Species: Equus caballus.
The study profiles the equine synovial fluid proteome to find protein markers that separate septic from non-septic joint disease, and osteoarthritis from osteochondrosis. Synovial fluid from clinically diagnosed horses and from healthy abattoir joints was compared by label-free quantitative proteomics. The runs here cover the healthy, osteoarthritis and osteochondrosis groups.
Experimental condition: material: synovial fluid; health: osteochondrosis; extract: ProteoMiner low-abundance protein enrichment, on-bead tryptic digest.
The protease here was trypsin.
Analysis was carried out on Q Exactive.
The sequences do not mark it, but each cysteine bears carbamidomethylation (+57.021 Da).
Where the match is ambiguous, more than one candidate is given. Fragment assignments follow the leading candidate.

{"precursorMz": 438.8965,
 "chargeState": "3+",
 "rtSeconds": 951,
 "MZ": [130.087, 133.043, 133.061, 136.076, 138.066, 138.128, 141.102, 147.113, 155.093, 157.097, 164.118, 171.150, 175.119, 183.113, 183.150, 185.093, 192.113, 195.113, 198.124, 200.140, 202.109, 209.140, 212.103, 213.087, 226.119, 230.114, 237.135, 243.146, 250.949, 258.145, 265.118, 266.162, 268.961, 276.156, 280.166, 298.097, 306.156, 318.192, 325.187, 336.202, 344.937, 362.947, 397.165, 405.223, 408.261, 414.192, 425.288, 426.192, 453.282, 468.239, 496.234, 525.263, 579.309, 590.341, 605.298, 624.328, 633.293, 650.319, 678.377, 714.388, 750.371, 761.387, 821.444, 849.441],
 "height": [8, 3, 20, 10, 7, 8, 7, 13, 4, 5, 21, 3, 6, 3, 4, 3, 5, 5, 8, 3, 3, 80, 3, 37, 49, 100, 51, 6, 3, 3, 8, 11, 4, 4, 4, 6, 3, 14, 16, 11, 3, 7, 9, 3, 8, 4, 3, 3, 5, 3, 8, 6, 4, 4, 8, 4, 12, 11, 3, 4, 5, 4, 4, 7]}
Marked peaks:
133.061: y(1)
230.114: y(2)
237.135: b(2)
336.202: b(3)
496.234: b(4)
633.293: b(5)
761.387: b(6)
212.103: y(2)-H2O
213.087: y(2)-NH3
318.192: b(3)-H2O
209.140: a(2)
468.239: a(4)
605.298: a(5)
198.124: internal PQ-CO
226.119: internal PQ
266.162: internal HK
298.097: internal CH
325.187: internal PQV
397.165: internal VCH
426.192: internal CHK
453.282: internal KPQV
525.263: internal VCHK
133.043: C(cam) immonium
Assignment: HVVCHKPQVPN, near certain, 99%
Modified residues: only the fixed ones
Elemental formula: C57H91N19O15S
Calculated mass: 1313.6663 Da
Precursor error: +1.1 ppm
Intensity explained: 67%
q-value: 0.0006
Source protein: Complement component 4 binding protein alpha (C4BPA, A0A3Q2HVB6)
Residues: 354-364
Measured neutral mass: 1313.668 Da
Cleavage: one end was not made by the enzyme
Order not shown by the fragments: H1-V2, P7-V9